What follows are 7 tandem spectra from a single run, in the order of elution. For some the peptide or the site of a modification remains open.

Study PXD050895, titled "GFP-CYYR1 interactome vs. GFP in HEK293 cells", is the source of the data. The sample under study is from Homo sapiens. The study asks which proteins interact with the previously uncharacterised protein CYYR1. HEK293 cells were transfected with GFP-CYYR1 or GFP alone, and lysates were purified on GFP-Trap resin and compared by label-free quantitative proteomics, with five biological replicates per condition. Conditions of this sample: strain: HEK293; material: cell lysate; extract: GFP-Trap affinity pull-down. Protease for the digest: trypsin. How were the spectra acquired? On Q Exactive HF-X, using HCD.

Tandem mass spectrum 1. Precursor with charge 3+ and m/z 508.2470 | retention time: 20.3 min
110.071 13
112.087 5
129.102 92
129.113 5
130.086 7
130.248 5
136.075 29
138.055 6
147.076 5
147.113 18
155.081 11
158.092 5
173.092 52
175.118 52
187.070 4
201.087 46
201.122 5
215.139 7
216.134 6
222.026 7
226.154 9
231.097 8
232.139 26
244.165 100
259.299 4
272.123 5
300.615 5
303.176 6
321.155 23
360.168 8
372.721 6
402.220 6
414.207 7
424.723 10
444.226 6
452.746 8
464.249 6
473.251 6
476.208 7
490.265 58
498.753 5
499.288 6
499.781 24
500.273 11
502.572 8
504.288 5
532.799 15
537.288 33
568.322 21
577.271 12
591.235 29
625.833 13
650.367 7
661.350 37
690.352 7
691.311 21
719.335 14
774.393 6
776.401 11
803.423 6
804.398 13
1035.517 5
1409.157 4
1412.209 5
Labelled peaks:
y1 175.118
y2 232.139
y4 476.208
y5 591.235
y6 719.335
y6^2 360.168
b4 414.207
b5 577.271
b6 691.311
b7 804.398
y1-17 158.092
a1 129.113
a7 776.401
parent-17^3 502.572
immonium R-17 112.087
immonium Y 136.075
Leading candidate: RAEGYNLKDEDGR
Probability: 99%
Could also be: none
Molecular formula: C62H99N21O24; Calculated mass: 1521.7172 Da

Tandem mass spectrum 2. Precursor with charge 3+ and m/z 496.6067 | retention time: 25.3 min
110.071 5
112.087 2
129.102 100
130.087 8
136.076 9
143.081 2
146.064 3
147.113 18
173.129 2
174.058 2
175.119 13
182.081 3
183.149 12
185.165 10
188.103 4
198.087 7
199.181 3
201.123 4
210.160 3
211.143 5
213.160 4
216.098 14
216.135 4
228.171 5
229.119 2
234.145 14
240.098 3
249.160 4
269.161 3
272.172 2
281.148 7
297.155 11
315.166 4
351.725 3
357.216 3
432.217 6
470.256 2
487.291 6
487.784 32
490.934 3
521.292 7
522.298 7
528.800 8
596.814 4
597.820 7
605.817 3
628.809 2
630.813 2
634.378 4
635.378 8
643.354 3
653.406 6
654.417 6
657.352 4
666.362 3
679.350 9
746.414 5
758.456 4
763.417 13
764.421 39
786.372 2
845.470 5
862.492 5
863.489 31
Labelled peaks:
y1 175.119
y3^2 188.103
y4 432.217
y8 786.372
b5^2 351.725
b9^2 528.800
b12^2 657.352
y11-17^2 597.820
y12-17^2 679.350
a2 249.160
parent-17^3 490.934
immonium R-17 112.087
immonium Y 136.076
Leading candidate: LYLRRPAADGAER
Probability: 90%
Could also be: none
Molecular formula: C64H106N22O19; Calculated mass: 1486.8005 Da

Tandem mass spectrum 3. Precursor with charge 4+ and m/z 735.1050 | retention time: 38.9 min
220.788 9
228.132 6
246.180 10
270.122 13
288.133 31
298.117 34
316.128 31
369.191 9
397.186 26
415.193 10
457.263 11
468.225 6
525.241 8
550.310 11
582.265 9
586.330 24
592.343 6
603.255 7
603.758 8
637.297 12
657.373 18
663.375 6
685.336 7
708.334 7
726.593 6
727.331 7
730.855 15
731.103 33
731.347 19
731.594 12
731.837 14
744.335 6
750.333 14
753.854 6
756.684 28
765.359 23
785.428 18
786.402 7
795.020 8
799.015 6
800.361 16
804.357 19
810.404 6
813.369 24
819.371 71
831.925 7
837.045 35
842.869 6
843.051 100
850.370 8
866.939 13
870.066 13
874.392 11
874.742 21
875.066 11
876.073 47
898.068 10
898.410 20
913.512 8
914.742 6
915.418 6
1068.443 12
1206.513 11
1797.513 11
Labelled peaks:
y2 246.180
y15^2 866.939
b4 582.265
b10 1068.443
b11^2 603.255
b21^3 804.357
b23^3 874.392
b24^3 898.068
parent-17^4 730.855
b11^2 M+1 603.758
parent-17^4 M+1 731.103
parent-17^4 M+2 731.347
parent-17^4 M+3 731.594
b24^3 M+1 898.410
Leading candidate: RYFDGSGGNNHAVEHYRETGYPLAVK
Probability: 60%
Could also be: none

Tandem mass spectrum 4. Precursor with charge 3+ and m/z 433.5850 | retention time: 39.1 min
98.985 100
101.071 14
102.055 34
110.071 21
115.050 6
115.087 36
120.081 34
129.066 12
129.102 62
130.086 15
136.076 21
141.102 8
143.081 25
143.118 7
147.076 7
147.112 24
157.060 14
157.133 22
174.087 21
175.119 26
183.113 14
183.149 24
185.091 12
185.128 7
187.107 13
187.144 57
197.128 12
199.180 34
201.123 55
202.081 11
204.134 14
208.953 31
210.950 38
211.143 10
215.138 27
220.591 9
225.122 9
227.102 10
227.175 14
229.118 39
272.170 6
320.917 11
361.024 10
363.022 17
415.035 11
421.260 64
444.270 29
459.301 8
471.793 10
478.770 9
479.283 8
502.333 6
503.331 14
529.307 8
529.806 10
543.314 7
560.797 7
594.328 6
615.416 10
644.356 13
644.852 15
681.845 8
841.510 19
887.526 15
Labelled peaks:
y1 147.112
y4 503.331
y8 887.526
y8^2 444.270
b2 202.081
y1-18 129.102
y1-17 130.086
a2 174.087
Leading candidate: NSPLPSSIISRK
Probability: 90%
Could also be: none
Molecular formula: C56H99N17O18; Calculated mass: 1297.7354 Da

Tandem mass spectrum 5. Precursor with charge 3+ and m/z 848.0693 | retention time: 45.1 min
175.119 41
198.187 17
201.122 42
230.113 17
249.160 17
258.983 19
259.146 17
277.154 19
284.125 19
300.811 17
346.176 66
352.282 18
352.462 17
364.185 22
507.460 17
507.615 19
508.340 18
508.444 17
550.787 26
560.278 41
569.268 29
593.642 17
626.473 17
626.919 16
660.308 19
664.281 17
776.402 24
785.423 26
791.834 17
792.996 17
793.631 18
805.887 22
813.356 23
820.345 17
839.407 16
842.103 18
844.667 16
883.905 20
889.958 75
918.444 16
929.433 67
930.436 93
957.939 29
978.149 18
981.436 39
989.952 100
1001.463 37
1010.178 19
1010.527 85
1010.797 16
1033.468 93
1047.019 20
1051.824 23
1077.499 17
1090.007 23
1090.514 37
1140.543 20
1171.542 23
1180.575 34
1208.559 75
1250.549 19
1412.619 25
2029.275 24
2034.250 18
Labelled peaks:
y1 175.119
y15^2 883.905
y17^2 989.952
y18^2 1033.468
y19^2 1090.007
y20^2 1171.542
b2 201.122
b3 364.185
y17-17^2 981.436
y18-64^2 1001.463
b3-18 346.176
PDA internal 284.125
y19^2 M+1 1090.514
Leading candidate: VTYLSPDAIEDTESQKAM[Oxidation]DKER
Probability: 90%
Could also be: none
Molecular formula: C106H172N28O42S; Calculated mass: 2541.1905 Da

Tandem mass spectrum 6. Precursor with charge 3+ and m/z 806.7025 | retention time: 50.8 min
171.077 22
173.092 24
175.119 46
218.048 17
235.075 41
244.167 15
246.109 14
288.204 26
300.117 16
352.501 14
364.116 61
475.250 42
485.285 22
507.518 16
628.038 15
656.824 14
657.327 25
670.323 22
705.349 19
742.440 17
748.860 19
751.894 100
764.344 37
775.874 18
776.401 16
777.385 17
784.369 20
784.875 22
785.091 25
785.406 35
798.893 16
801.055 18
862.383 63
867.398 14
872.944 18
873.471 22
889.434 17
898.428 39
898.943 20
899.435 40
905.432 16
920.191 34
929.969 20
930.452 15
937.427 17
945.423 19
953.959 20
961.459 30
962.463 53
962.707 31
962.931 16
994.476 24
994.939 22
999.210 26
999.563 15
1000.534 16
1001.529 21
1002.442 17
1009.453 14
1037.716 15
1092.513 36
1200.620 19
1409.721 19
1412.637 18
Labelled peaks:
y5 475.250
y10 862.383
y11 961.459
y14^2 656.824
y15 1409.721
y15^2 705.349
y16^2 748.860
y17^2 784.369
y19^2 898.428
y20^2 962.463
y22^2 1092.513
b2 235.075
b3 364.116
y17-17^2 775.874
y19-18^2 889.434
y20-17^2 953.959
b2-64 171.077
b3-64 300.117
y17^2 M+1 784.875
Leading candidate: SM[Oxidation]EMQDLASPHTLVGGGDTPGSSK
Probability: 90%
Could also be: none
Molecular formula: C98H160N28O39S2; Calculated mass: 2417.0839 Da

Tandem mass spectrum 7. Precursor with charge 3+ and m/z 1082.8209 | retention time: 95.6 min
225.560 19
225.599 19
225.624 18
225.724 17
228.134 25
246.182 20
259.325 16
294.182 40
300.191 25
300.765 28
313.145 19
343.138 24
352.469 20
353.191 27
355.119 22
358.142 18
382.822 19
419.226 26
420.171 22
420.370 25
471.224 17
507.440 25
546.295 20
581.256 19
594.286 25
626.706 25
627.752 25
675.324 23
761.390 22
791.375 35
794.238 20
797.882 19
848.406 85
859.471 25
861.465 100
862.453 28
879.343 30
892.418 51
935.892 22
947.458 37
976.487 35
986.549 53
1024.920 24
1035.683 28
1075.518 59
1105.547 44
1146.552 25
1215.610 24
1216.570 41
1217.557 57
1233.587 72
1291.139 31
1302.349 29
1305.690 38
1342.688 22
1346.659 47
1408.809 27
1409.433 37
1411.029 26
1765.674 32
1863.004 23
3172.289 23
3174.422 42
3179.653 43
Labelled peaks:
y2 294.182
y7 861.465
y8 976.487
y9 1105.547
y10 1233.587
y11 1346.659
y10-18 1215.610
y10-17 1216.570
PME internal 358.142
Leading candidate: SCWPPNHQTPMEEFCIIQEDPDELLFK
Probability: 60%
Could also be: none